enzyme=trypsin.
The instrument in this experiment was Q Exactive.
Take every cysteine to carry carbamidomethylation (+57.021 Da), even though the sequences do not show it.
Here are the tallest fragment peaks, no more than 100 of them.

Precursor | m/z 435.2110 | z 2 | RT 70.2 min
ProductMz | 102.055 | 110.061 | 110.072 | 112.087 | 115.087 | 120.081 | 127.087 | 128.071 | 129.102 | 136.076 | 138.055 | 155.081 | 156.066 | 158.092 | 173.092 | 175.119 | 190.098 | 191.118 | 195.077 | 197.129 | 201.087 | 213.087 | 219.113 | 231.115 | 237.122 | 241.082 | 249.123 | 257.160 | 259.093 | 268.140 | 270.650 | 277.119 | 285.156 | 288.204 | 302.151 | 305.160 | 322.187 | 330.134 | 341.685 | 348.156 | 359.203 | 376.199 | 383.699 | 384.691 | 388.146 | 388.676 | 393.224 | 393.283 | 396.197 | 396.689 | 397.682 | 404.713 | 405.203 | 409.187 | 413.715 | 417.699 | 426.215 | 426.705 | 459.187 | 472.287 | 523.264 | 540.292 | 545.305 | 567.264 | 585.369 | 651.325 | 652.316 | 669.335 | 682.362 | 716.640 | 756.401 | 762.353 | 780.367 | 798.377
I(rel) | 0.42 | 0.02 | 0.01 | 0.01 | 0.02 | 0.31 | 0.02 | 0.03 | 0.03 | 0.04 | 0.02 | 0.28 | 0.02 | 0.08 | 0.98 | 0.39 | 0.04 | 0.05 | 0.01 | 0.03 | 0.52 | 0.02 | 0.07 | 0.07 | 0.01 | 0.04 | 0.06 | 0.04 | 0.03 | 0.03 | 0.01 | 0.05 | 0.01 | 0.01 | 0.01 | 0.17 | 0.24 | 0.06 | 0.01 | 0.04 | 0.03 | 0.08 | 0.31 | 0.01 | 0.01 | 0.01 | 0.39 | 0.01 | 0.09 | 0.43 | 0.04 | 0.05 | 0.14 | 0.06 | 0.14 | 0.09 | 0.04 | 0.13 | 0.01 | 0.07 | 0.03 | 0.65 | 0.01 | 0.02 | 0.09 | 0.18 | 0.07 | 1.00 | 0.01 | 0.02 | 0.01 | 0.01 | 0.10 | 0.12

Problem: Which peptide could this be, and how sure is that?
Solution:
#1 AEEFAFR, 0.99

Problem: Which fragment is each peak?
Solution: [(102.055, "imm. E"), (112.087, "imm. R-NH3"), (120.081, "imm. F"), (158.092, "y1-NH3"), (173.092, "a2"), (175.119, "y1"), (191.118, "internal FA-CO"), (201.087, "b2"), (219.113, "internal FA"), (241.082, "internal EE-H2O"), (249.123, "internal EF-CO"), (259.093, "internal EE"), (270.650, "y4++"), (277.119, "internal EF"), (305.160, "y2-NH3"), (322.187, "y2"), (348.156, "internal EFA"), (376.199, "y3-NH3"), (393.224, "y3"), (459.187, "b4-H2O"), (523.264, "y4-NH3"), (540.292, "y4"), (651.325, "y5-H2O"), (669.335, "y5"), (780.367, "y6-H2O"), (798.377, "y6")]